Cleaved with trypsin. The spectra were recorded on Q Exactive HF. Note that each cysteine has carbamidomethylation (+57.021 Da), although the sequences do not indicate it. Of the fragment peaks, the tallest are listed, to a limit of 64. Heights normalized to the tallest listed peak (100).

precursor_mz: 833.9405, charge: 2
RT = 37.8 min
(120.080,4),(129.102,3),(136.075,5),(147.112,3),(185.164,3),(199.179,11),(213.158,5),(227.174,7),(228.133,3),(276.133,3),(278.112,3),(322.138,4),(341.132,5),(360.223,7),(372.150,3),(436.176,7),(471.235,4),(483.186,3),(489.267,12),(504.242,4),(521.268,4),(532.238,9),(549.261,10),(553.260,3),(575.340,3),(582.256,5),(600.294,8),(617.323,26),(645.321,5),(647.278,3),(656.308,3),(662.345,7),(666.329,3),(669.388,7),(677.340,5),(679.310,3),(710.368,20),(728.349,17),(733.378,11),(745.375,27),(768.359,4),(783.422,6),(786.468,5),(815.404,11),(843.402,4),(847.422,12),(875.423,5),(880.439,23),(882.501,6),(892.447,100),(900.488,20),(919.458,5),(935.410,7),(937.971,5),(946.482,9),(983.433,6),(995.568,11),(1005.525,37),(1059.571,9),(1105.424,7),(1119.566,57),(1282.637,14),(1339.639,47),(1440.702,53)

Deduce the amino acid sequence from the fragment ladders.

Given a precursor m/z of 833.9405 and a charge of 2+, the neutral mass equals 1665.866 Da.

In the y series, reading runs from the C-terminus and begins at water plus a proton (19.018):
y1 147.112: +128.094 = K
y3 360.223: +213.111 = a gap that may be G + R, or N + V (this step gives no order)
y4 489.267: +129.044 = E
y5 617.323: +128.056 = Q
y6 745.375: +128.052 = Q
y7 892.447: +147.072 = F
y8 1005.525: +113.078 = L/I
y9 1119.566: +114.041 = N
y10 1282.637: +163.071 = Y
y11 1339.639: +57.002 = G
y12 1440.702: +101.063 = T
From the last y ion up to MH+: 226.17 = perhaps L/I + L/I

b-ion ladder, read starting at the N-terminus, from a single proton (1.007):
b2 227.174: +226.167 = perhaps L/I + L/I
b? 662.345: +435.171 = residues not identified by this step

These steps get as far as [gap 226.167]TGYNLFQQE[gap 213.111]K, leaving the gaps open. I and L are not distinguished.

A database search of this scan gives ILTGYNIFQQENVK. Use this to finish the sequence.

IL accounts for the 226.167 gap (calc. 226.168).
NV accounts for the 213.111 gap (calc. 213.111).
The peptide's calculated mass is 1665.873 Da.

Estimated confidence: almost certain
Annotation:
892.45  y(7)
1119.57  y(9)
1440.70  y(12)
1339.64  y(11)
1005.53  y(8)
745.38  y(6)
617.32  y(5)
728.35  y(6)-NH3
1282.64  y(10)
489.27  y(4)
199.18  a(2)
600.29  y(5)-NH3
436.18  internal-TGYN
662.35  b(6)
227.17  b(2)
360.22  y(3)
136.08  imm(Y)
645.32  b(6)-NH3
875.42  y(7)-NH3
322.14  internal-TGY
120.08  imm(F)
372.15  internal-QEN
278.11  internal-YN
147.11  y(1)
129.10  y(1)-H2O
276.13  internal-FQ
228.13  internal-NI